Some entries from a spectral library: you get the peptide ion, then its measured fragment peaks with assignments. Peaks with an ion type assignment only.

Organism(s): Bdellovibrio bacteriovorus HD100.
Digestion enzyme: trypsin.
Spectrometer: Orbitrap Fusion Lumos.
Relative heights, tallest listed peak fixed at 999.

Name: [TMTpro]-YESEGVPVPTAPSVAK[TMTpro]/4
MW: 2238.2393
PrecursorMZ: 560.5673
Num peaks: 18
252.134 254 int(PTA-H2O)
270.144 162 int(PTA)
403.257 206 y5^2
451.319 627 y1
466.266 180 int(PVPTA)
468.276 151 b1
522.356 811 y2
537.827 229 y8^2
597.319 275 b2
621.422 165 y3
666.342 157 b3-H2O
684.351 203 b3
708.458 143 y4
805.509 495 y5
813.394 188 b4
870.415 999 b5
941.490 125 a6
969.482 334 b6
Match confidence: firm